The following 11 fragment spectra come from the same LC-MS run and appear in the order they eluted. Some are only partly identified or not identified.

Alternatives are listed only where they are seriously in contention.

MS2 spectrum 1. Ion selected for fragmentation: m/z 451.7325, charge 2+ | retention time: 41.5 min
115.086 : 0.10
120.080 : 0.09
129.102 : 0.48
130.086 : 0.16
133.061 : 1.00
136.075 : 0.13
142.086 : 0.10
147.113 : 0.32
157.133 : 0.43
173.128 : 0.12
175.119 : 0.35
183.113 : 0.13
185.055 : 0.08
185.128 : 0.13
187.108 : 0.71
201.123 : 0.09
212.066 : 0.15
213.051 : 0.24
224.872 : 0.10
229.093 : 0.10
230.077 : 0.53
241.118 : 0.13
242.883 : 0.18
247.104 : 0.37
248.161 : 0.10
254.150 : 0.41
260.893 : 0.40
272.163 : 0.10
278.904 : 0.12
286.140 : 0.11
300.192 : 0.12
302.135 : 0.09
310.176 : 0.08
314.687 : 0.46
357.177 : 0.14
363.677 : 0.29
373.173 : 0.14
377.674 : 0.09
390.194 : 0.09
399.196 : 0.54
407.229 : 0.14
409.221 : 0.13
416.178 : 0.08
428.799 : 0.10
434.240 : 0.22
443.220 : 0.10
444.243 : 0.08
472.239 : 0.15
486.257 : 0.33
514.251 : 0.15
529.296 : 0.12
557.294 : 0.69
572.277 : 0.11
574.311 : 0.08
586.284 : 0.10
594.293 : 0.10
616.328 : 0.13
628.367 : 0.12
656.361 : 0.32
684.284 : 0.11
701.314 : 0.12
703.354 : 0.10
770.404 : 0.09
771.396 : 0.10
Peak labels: y1 (133.061); y2 (247.104); b2 (185.128); b4 (486.257); b5 (557.294); b6 (656.361); b7 (770.404); y2-18 (229.093); y2-17 (230.077); y4-18 (399.196); y6-17 (701.314); a2 (157.133); a5 (529.296); a6 (628.367); precursor-17^2 (443.220); internal-DAV (286.140); internal-K[Carboxymethyl]DA (373.173); internal-K[Carboxymethyl]DAV (472.239)
Call: ALK[Carboxymethyl]DAVNN - likely
Neutral mass: 901.450 Da

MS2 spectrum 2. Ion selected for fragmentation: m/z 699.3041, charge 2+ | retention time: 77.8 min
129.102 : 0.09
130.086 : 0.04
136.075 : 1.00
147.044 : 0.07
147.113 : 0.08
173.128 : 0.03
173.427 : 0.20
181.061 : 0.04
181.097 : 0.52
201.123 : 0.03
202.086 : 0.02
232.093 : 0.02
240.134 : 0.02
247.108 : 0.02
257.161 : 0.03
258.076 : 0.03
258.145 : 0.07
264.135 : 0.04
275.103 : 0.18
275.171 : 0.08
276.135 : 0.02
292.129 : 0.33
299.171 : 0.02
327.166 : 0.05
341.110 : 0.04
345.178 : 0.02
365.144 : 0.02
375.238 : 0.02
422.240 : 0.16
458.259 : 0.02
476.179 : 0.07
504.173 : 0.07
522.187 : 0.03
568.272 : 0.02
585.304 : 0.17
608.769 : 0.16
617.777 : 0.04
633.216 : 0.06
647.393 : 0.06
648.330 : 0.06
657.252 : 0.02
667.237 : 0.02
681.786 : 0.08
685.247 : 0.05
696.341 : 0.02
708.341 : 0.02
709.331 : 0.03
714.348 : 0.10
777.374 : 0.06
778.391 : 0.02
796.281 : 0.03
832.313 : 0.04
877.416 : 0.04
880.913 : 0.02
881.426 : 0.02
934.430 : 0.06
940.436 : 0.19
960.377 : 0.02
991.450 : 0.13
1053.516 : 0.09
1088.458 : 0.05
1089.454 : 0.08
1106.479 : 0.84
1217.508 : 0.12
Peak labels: y1 (147.113); y2 (275.171); y3 (422.240); y4 (585.304); y5 (714.348); y6 (877.416); y7 (934.430); y8 (991.450); y9 (1106.479); y10^2 (617.777); b2 (292.129); y1-18 (129.102); y1-17 (130.086); y2-18 (257.161); y2-17 (258.145); y4-17 (568.272); y5-18 (696.341); y9-17 (1089.454); y10-17 (1217.508); y10-18^2 (608.769); b2-17 (275.103); b5-17 (504.173); b6-17 (667.237); b7-17 (796.281); a2 (264.135); internal-FQ (276.135); immonium Y (136.075)
Call: YQN[Deamidated]GGYEYFQK - confident
Elemental formula: C65H84N14O21
Precursor mass error: +0.1 ppm
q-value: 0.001
Neutral mass: 1396.594 Da

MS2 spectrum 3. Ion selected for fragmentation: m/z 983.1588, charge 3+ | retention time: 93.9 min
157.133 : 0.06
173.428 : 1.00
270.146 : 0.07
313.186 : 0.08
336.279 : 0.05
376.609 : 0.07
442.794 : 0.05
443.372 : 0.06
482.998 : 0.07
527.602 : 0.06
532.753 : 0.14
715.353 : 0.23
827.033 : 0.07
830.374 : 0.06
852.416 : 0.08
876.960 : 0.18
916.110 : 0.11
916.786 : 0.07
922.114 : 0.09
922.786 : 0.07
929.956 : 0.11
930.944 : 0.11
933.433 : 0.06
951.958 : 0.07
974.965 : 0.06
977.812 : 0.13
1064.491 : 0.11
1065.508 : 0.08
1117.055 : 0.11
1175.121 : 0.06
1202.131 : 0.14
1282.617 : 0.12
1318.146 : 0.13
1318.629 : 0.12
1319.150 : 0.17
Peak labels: y7 (830.374); y9 (1064.491); y9^2 (532.753); y15^2 (852.416); y22^2 (1202.131); y23^2 (1282.617); y24^2 (1318.146); b3 (313.186); b7 (715.353); b21^2 (1117.055); a2 (157.133)
Call: ALQAC[+58.0055]GLEVTSIKDVTPVPHN[+0.9840]GC[+58.0055]RPPK - probable
Neutral mass: 2946.455 Da

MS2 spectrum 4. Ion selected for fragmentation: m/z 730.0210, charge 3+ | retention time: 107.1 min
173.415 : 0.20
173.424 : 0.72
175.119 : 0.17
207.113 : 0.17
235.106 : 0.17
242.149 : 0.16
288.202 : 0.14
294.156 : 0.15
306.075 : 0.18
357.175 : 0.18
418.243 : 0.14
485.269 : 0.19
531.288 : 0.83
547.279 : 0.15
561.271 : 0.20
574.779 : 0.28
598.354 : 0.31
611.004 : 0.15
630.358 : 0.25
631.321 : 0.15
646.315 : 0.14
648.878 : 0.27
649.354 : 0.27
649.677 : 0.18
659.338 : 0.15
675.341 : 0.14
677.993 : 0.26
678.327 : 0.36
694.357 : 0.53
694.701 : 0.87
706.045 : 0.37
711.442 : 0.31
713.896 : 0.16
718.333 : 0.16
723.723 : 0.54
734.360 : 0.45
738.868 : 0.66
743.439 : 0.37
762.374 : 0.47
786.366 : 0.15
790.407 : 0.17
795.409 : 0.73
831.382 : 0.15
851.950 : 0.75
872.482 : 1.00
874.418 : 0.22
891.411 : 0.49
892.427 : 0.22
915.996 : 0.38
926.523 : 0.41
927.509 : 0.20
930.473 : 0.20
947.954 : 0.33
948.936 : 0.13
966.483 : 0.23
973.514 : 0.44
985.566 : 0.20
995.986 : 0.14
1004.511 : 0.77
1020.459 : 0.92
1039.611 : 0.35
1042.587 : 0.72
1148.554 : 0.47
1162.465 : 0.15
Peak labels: none
Call: none found
Neutral mass: 2187.041 Da

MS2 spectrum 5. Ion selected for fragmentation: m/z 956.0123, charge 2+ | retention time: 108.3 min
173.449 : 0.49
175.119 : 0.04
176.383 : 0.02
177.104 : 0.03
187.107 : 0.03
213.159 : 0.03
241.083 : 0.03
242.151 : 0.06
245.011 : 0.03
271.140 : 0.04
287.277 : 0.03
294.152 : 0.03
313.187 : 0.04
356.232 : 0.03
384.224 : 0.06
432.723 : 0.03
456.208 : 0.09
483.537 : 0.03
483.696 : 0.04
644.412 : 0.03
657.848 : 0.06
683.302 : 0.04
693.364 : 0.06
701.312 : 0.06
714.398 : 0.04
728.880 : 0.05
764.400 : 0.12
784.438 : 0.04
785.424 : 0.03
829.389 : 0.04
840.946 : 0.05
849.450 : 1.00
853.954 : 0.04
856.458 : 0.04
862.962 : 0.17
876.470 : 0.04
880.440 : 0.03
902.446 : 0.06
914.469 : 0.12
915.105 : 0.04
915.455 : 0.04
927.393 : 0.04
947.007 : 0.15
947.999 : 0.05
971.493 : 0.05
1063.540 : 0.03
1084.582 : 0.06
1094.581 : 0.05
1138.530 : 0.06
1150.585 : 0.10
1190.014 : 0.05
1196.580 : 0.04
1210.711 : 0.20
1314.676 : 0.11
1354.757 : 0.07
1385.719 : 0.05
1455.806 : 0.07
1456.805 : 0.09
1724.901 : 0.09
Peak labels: y1 (175.119); y6 (644.412); y11 (1210.711); y13 (1354.757); y14 (1455.806); y17 (1724.901); y17^2 (862.962); b4 (456.208); b7 (701.312); b9 (927.393); y17-18^2 (853.954); b7-18 (683.302); a3 (313.187); precursor-18^2 (947.007); y14+i (1456.805)
Call: K[Carboxymethyl]PGDTGSPEVQIAILTAR - possible
Neutral mass: 1910.010 Da

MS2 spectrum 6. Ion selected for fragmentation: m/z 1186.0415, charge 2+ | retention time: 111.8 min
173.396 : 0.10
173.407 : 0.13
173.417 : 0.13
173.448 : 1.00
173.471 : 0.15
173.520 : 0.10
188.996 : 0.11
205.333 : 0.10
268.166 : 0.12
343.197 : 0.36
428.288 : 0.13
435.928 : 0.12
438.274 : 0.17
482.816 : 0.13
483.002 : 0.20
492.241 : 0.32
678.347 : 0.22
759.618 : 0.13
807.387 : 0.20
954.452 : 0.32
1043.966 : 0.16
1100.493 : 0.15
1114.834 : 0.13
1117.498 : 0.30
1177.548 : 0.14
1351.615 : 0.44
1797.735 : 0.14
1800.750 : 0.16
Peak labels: y5 (492.241); y6 (678.347); y7 (807.387); y8 (954.452); y9 (1117.498); y11 (1351.615); y15 (1800.750); b4 (343.197); y9-17 (1100.493); b3-18 (268.166); b5-18 (438.274)
Call: ATIGIDGDNYSFYFEK[Carboxymethyl]SGSNK - possible
Neutral mass: 2370.068 Da

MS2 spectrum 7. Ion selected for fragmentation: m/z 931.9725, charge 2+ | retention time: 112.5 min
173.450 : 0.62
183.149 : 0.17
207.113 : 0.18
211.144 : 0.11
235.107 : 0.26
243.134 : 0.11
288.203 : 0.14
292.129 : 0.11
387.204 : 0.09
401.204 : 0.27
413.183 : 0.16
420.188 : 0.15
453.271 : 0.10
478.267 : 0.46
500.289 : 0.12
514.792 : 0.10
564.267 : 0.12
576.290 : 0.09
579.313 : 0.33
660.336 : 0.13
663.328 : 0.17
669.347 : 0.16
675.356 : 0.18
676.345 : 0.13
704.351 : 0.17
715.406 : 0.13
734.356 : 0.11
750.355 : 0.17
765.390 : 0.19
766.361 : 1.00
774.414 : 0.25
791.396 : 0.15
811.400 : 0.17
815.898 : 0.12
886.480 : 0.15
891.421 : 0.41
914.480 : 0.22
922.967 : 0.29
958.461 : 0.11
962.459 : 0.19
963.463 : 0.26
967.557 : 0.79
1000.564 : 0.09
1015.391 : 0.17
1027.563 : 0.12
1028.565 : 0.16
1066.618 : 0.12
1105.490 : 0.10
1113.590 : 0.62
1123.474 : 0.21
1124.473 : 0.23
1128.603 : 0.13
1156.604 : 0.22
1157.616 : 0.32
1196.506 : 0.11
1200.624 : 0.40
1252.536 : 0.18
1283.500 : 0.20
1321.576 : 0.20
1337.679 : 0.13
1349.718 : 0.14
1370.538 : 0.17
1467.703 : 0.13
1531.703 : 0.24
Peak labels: y6 (715.406); y10 (1113.590); y11 (1200.624); y12 (1337.679); y12^2 (669.347); y14^2 (774.414); b3 (413.183); b5 (663.328); b6 (750.355); y12-18^2 (660.336); precursor-18^2 (922.967)
Call: [Formyl]-TWPLHSPSVDNVEVVR - unlikely
Neutral mass: 1861.930 Da

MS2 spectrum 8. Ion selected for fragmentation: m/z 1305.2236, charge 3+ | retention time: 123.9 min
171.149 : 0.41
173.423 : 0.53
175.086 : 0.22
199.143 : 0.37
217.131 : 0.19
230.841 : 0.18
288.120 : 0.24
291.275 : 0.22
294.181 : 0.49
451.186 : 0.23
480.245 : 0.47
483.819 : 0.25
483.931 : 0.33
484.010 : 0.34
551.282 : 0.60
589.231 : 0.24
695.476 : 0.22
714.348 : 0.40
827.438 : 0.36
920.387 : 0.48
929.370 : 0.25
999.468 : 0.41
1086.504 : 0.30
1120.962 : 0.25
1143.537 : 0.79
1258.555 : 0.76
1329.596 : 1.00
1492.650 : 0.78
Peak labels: y2 (294.181); y4 (480.245); y5 (551.282); y6 (714.348); y7 (827.438); y9 (999.468); y10 (1086.504); y11 (1143.537); y12 (1258.555); y13 (1329.596); y14 (1492.650); b2 (199.143); b19-17^2 (1120.962); a2 (171.149); internal-SAE (288.120)
Call: VVSAEYLNDDKYDDDEEAWYYADGSGN[Deamidated]LYAGEFK picked at isotope +1 - probable
Elemental formula: C175H238N38O65
Neutral mass: 3912.649 Da (M+1 peak)

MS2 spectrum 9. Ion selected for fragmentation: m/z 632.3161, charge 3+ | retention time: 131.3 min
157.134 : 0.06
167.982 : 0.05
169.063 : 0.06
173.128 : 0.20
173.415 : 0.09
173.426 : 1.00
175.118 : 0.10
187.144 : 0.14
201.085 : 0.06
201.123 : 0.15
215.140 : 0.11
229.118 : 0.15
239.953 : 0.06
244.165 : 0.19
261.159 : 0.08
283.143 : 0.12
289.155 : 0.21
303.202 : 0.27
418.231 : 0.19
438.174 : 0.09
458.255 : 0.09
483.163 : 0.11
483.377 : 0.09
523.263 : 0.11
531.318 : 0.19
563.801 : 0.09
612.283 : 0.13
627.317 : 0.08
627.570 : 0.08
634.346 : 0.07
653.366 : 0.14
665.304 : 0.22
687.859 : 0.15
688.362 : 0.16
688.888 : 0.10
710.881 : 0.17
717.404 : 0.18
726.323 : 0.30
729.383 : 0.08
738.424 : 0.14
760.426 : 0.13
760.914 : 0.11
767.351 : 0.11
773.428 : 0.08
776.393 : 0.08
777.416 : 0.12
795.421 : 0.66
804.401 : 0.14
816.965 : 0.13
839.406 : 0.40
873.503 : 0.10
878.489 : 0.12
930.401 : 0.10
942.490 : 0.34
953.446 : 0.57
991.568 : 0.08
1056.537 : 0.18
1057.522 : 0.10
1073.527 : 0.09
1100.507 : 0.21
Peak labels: y3 (303.202); y4 (418.231); y5 (531.318); y7 (795.421); y8 (942.490); y9 (1056.537); b2 (289.155); b5 (612.283); b6 (726.323); b7 (839.406); b8 (953.446); b9 (1100.507); y7-18 (777.416); a2 (261.159); internal-ADHN (438.174)
Call: [Formyl]-FIADHNINFYTIDGVK - likely
Neutral mass: 1893.926 Da

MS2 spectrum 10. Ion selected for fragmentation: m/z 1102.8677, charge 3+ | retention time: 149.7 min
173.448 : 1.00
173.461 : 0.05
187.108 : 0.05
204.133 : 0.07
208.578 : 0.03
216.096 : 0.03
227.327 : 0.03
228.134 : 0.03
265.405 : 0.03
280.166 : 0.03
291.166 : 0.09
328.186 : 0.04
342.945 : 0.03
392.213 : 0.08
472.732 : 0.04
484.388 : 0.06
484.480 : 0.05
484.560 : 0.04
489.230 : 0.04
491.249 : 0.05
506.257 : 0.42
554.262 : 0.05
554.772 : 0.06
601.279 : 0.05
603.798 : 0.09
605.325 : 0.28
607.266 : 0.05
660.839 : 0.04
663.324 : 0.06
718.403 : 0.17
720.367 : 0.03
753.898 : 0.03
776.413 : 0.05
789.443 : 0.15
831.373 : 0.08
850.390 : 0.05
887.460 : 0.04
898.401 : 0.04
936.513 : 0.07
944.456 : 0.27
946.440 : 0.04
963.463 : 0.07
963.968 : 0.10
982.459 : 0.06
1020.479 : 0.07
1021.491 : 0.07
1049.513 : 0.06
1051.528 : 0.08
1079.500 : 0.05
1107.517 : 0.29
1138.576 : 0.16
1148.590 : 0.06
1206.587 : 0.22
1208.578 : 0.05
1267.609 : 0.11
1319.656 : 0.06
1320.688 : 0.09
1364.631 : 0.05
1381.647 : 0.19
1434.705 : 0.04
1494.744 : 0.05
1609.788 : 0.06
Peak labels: y2 (204.133); y3 (291.166); y4 (392.213); y5 (506.257); y6 (605.325); y7 (718.403); y8 (789.443); y9 (936.513); y10 (1051.528); y11 (1138.576); y12 (1267.609); y13 (1381.647); y14 (1494.744); b5 (601.279); b7 (831.373); b8 (944.456); b8^2 (472.732); b9 (1107.517); b9^2 (554.262); b10 (1206.587); b10^2 (603.798); b11 (1319.656); b12 (1434.705); b16^2 (963.463); b17^2 (1020.479); y2-17 (187.108); y5-17 (489.230); y13-17 (1364.631); b15-17^2 (898.401); internal-TN (216.096); internal-NL (228.134); internal-VID (328.186); internal-YVID (491.249); b16^2+i (963.968)
Call: K[Carboxymethyl]ADDLTELYVIDYTNLNESDFALVNTSGK - likely
Neutral mass: 3305.581 Da

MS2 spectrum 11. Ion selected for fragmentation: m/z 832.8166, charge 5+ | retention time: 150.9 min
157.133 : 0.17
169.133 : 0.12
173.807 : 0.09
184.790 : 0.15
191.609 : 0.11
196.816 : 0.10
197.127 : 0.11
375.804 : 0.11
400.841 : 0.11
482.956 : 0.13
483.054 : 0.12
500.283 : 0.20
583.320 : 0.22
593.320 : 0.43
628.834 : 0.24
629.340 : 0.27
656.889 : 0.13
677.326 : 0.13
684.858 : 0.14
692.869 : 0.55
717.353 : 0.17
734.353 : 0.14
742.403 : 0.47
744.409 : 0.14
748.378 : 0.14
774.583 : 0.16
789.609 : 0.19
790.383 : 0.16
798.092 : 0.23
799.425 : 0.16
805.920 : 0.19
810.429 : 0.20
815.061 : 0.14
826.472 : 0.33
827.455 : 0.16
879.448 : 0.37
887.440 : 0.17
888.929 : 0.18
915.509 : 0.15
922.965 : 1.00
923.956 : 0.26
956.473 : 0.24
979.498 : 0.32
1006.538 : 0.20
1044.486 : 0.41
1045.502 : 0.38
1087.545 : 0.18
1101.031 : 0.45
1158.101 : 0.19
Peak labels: y10^2 (500.283); y12^2 (593.320); y13^2 (628.834); y14^2 (692.869); y15^2 (742.403); y17^2 (879.448); y18^2 (922.965); y19^2 (979.498); b20^2 (1044.486); b21^2 (1101.031); b21^3 (734.353); y13^2+i (629.340)
Call: ESATVLNAVESHHGDVEPTNLISC[+58.0055]IVQAADTISAARPGAR picked at isotope +2 - possible
Neutral mass: 4159.047 Da (M+2 peak)

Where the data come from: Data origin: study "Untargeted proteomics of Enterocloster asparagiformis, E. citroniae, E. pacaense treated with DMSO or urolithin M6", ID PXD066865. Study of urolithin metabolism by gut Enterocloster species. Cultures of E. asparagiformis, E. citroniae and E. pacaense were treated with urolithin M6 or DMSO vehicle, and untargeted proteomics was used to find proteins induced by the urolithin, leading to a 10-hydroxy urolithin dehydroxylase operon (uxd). Recorded for this sample: material: cell lysate; treatment: vehicle (DMSO); time: 4 h. Proteins were subjected to digestion with trypsin. The data come from Orbitrap Fusion.